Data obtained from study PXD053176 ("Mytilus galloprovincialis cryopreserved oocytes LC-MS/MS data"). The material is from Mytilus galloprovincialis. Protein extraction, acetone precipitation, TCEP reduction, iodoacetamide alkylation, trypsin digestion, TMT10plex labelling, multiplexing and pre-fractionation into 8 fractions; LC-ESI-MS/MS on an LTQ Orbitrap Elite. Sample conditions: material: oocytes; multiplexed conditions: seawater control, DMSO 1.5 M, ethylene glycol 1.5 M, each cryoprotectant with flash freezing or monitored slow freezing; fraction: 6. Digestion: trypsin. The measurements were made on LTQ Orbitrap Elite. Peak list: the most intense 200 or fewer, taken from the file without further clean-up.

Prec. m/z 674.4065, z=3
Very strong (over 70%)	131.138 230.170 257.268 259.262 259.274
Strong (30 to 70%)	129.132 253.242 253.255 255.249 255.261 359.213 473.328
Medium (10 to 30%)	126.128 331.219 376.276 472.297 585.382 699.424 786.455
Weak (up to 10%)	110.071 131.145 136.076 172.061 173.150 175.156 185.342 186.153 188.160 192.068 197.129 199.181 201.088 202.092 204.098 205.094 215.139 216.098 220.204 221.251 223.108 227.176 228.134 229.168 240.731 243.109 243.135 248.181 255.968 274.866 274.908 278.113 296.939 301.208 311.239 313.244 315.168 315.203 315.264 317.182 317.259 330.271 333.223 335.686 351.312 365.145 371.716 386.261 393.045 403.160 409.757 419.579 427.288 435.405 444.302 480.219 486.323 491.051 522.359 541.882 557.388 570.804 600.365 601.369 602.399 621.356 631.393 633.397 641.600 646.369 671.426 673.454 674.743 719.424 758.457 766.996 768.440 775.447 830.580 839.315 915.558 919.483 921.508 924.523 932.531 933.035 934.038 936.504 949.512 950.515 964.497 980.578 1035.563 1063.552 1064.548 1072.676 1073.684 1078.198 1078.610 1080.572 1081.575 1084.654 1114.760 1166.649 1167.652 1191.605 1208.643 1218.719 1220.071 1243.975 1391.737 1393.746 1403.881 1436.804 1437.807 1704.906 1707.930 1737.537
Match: (+229.16)-ELINSYNQK(+229.16)PK(+229.16) (prob. 0.99)
PTMs: a TMT 6/10/11-plex tag on the N-terminus, a TMT 6/10/11-plex tag on K9 and a TMT 6/10/11-plex tag on K11 | Molecular formula: C83[13C]12H156N19[15N]3O25 | Calculated mass: 2020.1926 Da | Precursor error: +2.5 ppm | Backbone bonds with an ion: 10 of 10 | From protein: Enoyl-[acyl-carrier-protein] reductase, mitochondrial (MGAL_10B024490, A0A8B6ETE7) | Organism: Mytilus galloprovincialis | Observed mass: 2020.198 Da | Order not shown by the fragments: none
What each peak is: 131.138: reporter ion | 230.170: intact tag | 473.328: y2 | 129.132: reporter ion | 359.213: b1 | 472.297: b2 | 126.128: reporter ion | 585.382: b3 | 699.424: b4 | 376.276: y1 | 786.455: b5 | 331.219: a1 | 136.076: immonium Y | 444.302: a2 | 1191.605: b8 | 949.512: b6 | 1063.552: b7 | 758.457: a5 | 1072.676: y5 | 557.388: a3 | 1436.804: y8 | 768.440: b5-18 | 131.145: reporter ion | 1035.563: a7 | 600.365: internal-NQK(+229.16) | 365.145: internal-NSY | 671.426: a4 | 1218.719: y6-17 | 830.580: y3 | 775.447: y9(2+) | 1437.807: y8+i | 601.369: internal-NQK(+229.16)+i | 1073.684: y5+i | 950.515: b6+i | 1064.548: b7+i